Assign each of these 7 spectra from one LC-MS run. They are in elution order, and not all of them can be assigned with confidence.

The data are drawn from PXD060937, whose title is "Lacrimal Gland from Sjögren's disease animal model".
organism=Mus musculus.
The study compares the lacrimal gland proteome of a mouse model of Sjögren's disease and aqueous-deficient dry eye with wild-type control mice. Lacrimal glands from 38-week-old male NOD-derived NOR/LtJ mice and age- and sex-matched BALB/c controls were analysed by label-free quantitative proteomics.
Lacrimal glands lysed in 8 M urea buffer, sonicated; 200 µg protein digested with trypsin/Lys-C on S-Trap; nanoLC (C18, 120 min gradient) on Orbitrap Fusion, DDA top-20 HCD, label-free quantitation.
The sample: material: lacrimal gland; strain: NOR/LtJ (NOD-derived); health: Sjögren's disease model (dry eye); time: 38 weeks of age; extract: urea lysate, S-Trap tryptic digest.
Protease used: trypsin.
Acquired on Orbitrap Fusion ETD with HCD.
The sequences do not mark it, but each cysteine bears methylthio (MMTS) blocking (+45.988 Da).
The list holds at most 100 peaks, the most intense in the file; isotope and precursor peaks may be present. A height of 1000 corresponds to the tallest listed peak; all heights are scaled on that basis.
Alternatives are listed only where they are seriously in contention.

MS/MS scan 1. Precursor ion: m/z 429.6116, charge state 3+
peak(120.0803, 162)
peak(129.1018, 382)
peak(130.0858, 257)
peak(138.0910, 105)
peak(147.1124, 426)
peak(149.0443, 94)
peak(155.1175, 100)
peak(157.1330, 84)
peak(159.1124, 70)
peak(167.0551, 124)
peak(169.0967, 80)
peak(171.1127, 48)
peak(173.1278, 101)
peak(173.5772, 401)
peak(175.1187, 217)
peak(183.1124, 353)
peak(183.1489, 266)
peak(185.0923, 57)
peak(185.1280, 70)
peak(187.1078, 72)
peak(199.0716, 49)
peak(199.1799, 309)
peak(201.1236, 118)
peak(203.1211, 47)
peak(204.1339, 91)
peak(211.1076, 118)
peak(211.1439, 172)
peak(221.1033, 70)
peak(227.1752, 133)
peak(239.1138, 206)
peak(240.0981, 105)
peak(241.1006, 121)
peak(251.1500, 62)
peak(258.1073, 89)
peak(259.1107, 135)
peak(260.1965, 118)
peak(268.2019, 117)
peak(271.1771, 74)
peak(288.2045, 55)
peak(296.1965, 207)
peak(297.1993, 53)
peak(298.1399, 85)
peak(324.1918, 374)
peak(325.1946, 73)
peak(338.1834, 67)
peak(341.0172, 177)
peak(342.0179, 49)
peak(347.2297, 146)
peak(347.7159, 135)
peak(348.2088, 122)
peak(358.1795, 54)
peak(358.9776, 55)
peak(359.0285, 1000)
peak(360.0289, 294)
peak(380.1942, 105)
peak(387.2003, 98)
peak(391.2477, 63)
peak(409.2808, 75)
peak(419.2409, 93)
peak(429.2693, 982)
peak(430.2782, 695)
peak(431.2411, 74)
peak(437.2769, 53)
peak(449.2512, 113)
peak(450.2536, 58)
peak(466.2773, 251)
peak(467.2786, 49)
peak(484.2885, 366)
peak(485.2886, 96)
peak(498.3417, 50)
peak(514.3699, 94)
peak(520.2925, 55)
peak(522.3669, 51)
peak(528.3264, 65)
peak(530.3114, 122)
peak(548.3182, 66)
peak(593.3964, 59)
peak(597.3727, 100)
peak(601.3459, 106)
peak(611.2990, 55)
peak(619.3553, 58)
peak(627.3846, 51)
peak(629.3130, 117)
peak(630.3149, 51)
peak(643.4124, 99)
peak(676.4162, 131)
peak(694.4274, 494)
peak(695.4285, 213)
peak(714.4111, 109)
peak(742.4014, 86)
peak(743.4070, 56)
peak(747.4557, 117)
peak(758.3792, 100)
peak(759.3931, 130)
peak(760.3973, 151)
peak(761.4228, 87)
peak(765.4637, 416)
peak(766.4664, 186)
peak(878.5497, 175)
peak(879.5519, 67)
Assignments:
y1 +K	147.1124
y3 +TV	347.2297
y4 +H	484.2885
y5 +I	597.3727
y6 +P	694.4274
y6 2+	347.7159
y7 +A	765.4637
y8 +I	878.5497
b2 +LS[Dehydrated]	183.1124
b3 +I	296.1965
b4 +L	409.2808
b5 +I	522.3669
b6 +A	593.3964
y1-H2O	129.1018
y1-NH3	130.0858
y4-H2O	466.2773
y6-H2O	676.4162
y7-H2O	747.4557
a2	155.1175
a3	268.2019
internal-HTV	338.1834
internal-APIH	419.2409
internal-PIHT	449.2512
internal-PIHTV	548.3182
b3 isotope	297.1993
internal-PIHT isotope	450.2536
y4-H2O isotope	467.2786
y4 isotope	485.2886
y6 isotope	695.4285
y7 isotope	766.4664
y8 isotope	879.5519
Candidate: LS[Dehydrated]ILIAPIHTVK (leaning, 75%) or something unlisted (doubtful, 25%)

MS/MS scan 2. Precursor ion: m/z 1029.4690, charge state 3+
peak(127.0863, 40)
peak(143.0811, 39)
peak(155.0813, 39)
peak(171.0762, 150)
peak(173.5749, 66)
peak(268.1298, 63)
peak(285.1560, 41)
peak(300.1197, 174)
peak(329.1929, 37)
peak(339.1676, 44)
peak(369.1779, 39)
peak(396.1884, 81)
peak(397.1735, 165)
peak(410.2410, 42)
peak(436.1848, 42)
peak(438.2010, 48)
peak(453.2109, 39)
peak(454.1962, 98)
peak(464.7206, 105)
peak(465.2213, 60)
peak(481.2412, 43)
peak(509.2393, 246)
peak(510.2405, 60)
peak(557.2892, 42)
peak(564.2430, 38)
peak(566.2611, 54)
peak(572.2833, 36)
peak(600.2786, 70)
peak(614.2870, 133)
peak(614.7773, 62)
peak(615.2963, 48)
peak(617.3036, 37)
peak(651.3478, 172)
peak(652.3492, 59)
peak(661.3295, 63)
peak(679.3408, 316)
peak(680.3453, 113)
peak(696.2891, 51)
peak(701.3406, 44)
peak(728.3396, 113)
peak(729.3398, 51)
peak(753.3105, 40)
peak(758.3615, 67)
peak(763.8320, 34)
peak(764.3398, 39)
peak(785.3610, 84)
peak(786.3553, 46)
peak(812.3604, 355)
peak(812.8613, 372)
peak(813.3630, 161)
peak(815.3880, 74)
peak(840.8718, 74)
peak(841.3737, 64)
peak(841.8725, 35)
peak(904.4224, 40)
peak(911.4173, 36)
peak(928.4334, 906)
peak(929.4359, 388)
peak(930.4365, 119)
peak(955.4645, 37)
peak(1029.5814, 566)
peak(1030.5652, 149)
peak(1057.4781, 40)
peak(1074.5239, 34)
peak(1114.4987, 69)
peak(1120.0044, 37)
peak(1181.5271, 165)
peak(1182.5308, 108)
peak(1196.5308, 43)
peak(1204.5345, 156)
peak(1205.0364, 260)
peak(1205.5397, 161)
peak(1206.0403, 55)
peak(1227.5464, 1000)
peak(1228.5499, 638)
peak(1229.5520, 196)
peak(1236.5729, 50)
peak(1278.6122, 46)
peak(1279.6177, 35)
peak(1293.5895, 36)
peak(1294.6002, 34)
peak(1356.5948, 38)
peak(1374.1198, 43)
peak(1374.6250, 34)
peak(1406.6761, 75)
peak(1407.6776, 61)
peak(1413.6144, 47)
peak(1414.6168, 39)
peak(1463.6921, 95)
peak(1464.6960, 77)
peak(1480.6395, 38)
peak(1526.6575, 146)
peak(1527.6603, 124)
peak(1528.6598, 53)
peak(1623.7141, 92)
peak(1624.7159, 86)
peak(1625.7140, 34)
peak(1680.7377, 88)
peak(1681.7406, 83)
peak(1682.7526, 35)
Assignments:
y3 +GPR	329.1929
y5 +PM	557.2892
y7 +SG	701.3406
y8 +G	758.3615
y9 +G	815.3880
y10 +P[Oxidation]	928.4334
y10 2+	464.7206
y11 +E	1057.4781
y12 +G	1114.4987
y13 +P[Oxidation]	1227.5464
y14 +E	1356.5948
y15 +G	1413.6144
y16 +P[Oxidation]	1526.6575
y16 2+	763.8320
y17 +P	1623.7141
y17 2+	812.3604
y18 +G	1680.7377
y18 2+	840.8718
y25 2+	1204.5345
b8	679.3408
b12	1074.5239
b14 +GF	1278.6122
b15 +Q	1406.6761
b16 +G	1463.6921
y10-NH3	911.4173
b8-H2O	661.3295
a8	651.3478
internal-GP-CO	127.0863
internal-P[Oxidation]G-CO	143.0811
internal-GP	155.0813
internal-P[Oxidation]G	171.0762
internal-P[Oxidation]GP	268.1298
internal-P[Oxidation]GE	300.1197
internal-PP[Oxidation]GA	339.1676
internal-P[Oxidation]GPQ	396.1884
internal-PP[Oxidation]GE	397.1735
internal-P[Oxidation]GPP[Oxidation]G	438.2010
internal-P[Oxidation]GPQG	453.2109
internal-P[Oxidation]GPP[Oxidation]GA	509.2393
internal-P[Oxidation]GPQGF	600.2786
y10 2+ isotope	465.2213
internal-P[Oxidation]GPP[Oxidation]GA isotope	510.2405
a8 isotope	652.3492
b8 isotope	680.3453
y16 2+ isotope	764.3398
y17 2+ isotope	812.8613
y17 2+ 2nd isotope	813.3630
y18 2+ isotope	841.3737
y18 2+ 2nd isotope	841.8725
y10 isotope	929.4359
y10 2nd isotope	930.4365
y25 2+ isotope	1205.0364
y25 2+ 2nd isotope	1205.5397
y25 2+ 3rd isotope	1206.0403
y13 isotope	1228.5499
y13 2nd isotope	1229.5520
b14 isotope	1279.6177
b15 isotope	1407.6776
y15 isotope	1414.6168
b16 isotope	1464.6960
y16 isotope	1527.6603
y16 2nd isotope	1528.6598
y17 isotope	1624.7159
y17 2nd isotope	1625.7140
y18 isotope	1681.7406
y18 2nd isotope	1682.7526
Candidate: GLP[Oxidation]GPP[Oxidation]GAP[Oxidation]GPQGFQGPP[Oxidation]GEP[Oxidation]GEP[Oxidation]GGSGPMGPR (leaning, 65%) or something unlisted (doubtful, 35%)

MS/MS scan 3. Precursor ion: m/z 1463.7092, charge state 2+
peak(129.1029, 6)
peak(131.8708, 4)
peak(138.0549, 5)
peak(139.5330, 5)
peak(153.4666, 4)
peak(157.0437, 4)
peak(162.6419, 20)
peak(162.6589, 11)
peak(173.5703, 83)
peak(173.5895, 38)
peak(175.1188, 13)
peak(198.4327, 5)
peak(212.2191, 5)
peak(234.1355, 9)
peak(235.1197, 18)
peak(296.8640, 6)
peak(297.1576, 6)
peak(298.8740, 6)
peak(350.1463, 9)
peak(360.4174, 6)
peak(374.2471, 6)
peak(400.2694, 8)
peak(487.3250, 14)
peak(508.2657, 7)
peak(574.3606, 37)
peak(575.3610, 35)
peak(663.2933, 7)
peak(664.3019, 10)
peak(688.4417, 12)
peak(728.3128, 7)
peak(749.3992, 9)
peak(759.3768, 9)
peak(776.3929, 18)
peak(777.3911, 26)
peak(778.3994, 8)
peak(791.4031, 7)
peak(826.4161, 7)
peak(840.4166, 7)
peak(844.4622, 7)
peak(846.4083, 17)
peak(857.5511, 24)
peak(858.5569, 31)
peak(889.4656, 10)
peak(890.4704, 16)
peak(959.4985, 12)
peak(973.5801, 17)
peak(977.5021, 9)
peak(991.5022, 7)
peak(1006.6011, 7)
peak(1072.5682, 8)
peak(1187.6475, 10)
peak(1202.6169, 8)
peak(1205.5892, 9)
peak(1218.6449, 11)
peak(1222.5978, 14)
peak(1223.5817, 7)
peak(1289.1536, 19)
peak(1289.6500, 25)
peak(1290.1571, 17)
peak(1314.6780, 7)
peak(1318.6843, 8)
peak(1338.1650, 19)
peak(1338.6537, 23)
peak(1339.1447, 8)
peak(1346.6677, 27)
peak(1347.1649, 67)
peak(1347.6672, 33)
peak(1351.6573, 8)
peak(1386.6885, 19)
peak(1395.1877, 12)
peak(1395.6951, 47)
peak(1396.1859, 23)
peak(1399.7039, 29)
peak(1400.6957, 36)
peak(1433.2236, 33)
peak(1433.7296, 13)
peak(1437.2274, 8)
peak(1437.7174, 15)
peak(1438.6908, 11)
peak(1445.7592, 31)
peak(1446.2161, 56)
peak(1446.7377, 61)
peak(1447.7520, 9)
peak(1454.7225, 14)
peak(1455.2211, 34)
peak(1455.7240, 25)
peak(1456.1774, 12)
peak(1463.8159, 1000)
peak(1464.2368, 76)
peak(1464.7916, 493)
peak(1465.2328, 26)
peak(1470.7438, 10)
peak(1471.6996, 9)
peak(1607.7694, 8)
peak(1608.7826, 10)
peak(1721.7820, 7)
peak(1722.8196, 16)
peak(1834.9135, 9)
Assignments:
y1 +R	175.1188
y3 +WF	508.2657
y9	1222.5978
y12 +HTF	1607.7694
y13 +N	1721.7820
y14 +L	1834.9135
y21 2+	1289.1536
y22 2+ +N[Deamidated]	1346.6677
y23 2+ +P	1395.1877
b2 +HP	235.1197
b3 +N[Deamidated]	350.1463
y9-NH3	1205.5892
y10-H2O	1351.6573
y17-H2O 2+	1072.5682
y22-NH3 2+	1338.1650
y23-NH3 2+	1386.6885
b13-H2O	1438.6908
p-H2O 2+	1454.7225
p-NH3 2+	1455.2211
y21 2+ isotope	1289.6500
y21 2+ 2nd isotope	1290.1571
y22 2+ isotope	1347.1649
y22 2+ 2nd isotope	1347.6672
p-NH3 2+ isotope	1455.7240
y12 isotope	1608.7826
Candidate: HPN[Deamidated]GTQETILLNHTFNETQIEWFR (tentative, 50%) or something unlisted (tentative, 50%)

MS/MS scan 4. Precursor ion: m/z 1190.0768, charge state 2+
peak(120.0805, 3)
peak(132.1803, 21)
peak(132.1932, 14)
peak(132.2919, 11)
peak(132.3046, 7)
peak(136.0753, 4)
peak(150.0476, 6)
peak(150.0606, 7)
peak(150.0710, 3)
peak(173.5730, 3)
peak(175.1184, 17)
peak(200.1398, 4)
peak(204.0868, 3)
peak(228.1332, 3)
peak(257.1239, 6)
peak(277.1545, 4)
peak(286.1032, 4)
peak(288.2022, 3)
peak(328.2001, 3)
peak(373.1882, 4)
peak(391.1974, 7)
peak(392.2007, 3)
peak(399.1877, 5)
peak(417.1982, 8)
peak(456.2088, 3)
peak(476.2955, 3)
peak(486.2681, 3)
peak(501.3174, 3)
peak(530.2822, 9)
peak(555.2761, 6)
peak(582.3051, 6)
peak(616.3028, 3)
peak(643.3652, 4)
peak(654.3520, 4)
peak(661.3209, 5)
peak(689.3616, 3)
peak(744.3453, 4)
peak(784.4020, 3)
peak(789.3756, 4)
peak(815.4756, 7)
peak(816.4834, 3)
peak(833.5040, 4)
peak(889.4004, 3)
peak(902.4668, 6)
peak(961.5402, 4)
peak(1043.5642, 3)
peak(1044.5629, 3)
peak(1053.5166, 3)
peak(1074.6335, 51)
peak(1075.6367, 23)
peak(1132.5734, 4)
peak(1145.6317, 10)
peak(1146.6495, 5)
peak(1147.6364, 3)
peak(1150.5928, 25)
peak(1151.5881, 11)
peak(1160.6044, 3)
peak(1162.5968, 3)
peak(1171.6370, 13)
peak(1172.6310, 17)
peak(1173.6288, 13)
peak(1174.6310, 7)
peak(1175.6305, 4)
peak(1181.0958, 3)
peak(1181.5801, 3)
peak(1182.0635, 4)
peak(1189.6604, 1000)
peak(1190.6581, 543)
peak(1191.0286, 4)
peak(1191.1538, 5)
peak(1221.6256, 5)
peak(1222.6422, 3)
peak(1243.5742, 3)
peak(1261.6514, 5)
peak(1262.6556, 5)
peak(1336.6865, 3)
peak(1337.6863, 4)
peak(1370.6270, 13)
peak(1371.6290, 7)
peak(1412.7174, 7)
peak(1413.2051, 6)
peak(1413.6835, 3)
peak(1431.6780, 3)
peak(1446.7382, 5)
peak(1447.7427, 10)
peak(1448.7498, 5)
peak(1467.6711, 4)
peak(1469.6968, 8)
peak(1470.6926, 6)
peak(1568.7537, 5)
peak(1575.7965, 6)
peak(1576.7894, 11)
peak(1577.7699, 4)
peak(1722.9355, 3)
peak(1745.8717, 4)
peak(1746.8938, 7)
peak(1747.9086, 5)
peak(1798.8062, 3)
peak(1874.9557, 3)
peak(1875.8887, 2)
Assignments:
y1 +R	175.1184
y6	784.4020
y9 +PTA	1053.5166
y10 +P	1150.5928
y11 +A	1221.6256
y12 +C	1370.6270
y13 +V	1469.6968
y14 +V	1568.7537
b3 +AAN	257.1239
y10-H2O	1132.5734
b17-H2O	1577.7699
p-NH3 2+	1181.5801
Imm-F	120.0805
Imm-Y	136.0753
y10 isotope	1151.5881
y12 isotope	1371.6290
y13 isotope	1470.6926
Candidate: AANVPAGTEVVCAPPTAYIDFAR (fairly confident, 90%)
Protein's organism: Mus musculus

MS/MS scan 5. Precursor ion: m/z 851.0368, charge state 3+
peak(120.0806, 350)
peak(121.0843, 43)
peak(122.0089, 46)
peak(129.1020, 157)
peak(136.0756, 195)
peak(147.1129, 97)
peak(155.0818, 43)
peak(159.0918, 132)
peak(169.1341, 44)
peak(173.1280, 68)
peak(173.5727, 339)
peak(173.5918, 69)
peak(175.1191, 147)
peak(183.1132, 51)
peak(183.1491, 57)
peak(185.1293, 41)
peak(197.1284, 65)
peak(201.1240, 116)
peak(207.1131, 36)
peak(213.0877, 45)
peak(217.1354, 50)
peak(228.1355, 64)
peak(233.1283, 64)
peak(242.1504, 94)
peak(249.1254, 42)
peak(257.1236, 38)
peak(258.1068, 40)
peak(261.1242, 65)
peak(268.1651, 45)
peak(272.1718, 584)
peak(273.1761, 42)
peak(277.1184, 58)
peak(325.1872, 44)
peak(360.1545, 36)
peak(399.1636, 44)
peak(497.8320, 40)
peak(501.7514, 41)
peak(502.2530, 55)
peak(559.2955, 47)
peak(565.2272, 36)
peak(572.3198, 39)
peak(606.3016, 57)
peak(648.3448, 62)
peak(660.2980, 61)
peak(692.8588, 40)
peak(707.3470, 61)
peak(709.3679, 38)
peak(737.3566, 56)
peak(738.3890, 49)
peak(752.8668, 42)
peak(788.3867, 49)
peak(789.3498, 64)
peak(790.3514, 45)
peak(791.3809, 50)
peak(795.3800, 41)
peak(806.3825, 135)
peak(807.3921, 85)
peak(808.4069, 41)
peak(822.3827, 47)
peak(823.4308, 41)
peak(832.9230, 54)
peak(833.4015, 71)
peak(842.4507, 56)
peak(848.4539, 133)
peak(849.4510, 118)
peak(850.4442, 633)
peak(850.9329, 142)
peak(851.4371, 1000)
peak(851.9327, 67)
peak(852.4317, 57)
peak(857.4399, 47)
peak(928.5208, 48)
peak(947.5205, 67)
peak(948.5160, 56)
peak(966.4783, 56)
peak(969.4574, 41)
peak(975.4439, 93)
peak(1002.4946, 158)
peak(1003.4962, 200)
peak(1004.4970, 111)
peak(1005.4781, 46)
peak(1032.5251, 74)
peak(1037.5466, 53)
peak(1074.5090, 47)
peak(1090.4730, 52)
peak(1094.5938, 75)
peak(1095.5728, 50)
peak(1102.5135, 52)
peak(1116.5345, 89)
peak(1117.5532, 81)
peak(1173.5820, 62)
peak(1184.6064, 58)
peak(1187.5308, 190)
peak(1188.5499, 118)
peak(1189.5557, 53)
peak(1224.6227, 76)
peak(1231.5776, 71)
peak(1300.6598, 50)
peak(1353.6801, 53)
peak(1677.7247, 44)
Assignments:
y1 +R	175.1191
y2 +P	272.1718
y5 +SWD	660.2980
y6 +E	789.3498
y7 +W	975.4439
y8 +D	1090.4730
y9 +P	1187.5308
b2 +AL	185.1293
b3 +G	242.1504
internal-PGL	268.1651
Imm-W	159.0918
y2 isotope	273.1761
y6 isotope	790.3514
Candidate: ALGALVDSCAPGLCPDWESWDPR isolated at M+1 (fairly confident, 90%)
Protein's organism: Mus musculus

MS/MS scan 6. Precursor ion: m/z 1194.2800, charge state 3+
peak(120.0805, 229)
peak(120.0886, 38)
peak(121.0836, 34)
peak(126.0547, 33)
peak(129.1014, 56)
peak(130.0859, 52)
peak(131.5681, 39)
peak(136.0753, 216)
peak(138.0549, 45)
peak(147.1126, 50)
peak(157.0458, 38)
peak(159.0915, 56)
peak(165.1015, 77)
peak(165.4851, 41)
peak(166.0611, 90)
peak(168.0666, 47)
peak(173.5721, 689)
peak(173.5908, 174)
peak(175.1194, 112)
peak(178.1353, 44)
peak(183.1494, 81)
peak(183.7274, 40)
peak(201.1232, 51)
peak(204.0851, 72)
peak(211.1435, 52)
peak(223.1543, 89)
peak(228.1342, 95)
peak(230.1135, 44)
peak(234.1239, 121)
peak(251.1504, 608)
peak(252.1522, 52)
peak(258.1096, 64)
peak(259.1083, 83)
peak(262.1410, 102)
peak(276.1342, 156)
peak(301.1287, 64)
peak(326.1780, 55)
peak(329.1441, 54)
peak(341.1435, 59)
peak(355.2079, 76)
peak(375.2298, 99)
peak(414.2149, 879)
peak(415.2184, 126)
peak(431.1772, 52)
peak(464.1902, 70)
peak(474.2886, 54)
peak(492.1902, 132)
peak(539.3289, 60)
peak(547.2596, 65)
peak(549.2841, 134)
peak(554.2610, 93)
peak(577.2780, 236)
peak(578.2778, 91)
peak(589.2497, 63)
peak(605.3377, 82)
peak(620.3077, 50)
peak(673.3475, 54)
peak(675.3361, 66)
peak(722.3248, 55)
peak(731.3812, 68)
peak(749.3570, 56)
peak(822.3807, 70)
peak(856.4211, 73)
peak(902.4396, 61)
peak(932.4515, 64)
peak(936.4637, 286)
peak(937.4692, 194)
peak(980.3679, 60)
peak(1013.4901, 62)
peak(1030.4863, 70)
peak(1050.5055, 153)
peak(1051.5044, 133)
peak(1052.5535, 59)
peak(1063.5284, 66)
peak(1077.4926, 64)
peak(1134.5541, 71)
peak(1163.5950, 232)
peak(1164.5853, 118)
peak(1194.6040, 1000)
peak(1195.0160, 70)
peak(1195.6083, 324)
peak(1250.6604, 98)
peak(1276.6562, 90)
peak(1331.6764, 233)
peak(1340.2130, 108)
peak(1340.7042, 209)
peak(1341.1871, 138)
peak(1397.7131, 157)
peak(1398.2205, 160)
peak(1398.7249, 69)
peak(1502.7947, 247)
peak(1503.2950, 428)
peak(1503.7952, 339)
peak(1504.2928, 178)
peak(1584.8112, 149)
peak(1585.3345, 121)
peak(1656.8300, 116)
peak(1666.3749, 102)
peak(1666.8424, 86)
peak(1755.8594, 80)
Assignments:
y1 +K	147.1126
y2 +D	262.1410
y3 +L	375.2298
y4 +V	474.2886
y5 +M	605.3377
y12 2+	731.3812
y23 2+	1340.2130
y24 2+ +N[Deamidated]	1397.7131
y26 2+ +PL	1502.7947
b2 +LH	251.1504
b3 +Y	414.2149
b4 +Y	577.2780
b7 +PLN[Deamidated]	902.4396
y1-H2O	129.1014
y1-NH3	130.0859
y23-NH3 2+	1331.6764
y28-H2O 2+	1656.8300
a2	223.1543
a4	549.2841
internal-LTAE	415.2184
internal-HYY	464.1902
Imm-F	120.0805
Imm-Y	136.0753
Imm-F isotope	121.0836
b2 isotope	252.1522
b4 isotope	578.2778
y23 2+ isotope	1340.7042
y24 2+ isotope	1398.2205
y24 2+ 2nd isotope	1398.7249
y26 2+ isotope	1503.2950
y26 2+ 2nd isotope	1503.7952
y26 2+ 3rd isotope	1504.2928
Candidate: LHYYPLN[Deamidated]GVLTAEYLLEEFRPDLIDMVLDK (fairly confident, 85%) or something unlisted (doubtful, 15%)
Protein's organism: Mus musculus

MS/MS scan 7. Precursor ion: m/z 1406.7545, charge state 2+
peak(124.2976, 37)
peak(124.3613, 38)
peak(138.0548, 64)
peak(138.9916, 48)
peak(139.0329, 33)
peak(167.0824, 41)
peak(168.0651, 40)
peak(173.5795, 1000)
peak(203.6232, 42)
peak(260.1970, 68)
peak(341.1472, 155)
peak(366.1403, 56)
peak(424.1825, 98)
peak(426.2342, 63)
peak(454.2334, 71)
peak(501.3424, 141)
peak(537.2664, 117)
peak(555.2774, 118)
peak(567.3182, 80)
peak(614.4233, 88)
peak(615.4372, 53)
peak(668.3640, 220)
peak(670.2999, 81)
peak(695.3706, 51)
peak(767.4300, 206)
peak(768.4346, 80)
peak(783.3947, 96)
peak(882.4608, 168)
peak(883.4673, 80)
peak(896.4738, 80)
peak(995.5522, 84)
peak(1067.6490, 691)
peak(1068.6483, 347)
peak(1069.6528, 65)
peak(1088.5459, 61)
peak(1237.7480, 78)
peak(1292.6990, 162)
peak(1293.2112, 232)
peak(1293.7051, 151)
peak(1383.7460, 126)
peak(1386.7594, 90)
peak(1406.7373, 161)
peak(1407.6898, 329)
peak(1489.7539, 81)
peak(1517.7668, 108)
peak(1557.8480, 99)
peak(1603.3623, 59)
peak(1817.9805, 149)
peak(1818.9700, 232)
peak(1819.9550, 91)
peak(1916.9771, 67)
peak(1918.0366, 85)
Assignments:
y2 +LK	260.1970
y5 +GAL	501.3424
y6 +I	614.4233
y10	1067.6490
y12 +GI	1237.7480
y13 +C	1386.7594
y18	1817.9805
y26 2+	1292.6990
b7	670.2999
b8 +L	783.3947
b9 +L	896.4738
b10 +V	995.5522
internal-PEN	341.1472
internal-IPEN	454.2334
internal-PN[Deamidated]GATL	555.2774
internal-PENLI	567.3182
y10 isotope	1068.6483
y10 2nd isotope	1069.6528
y26 2+ isotope	1293.2112
y26 2+ 2nd isotope	1293.7051
y18 isotope	1818.9700
Candidate: DIPN[Deamidated]GATLLVGGFGLCGIPENLIGALLK (fairly confident, 85%) or something unlisted (doubtful, 15%)
Protein's organism: Mus musculus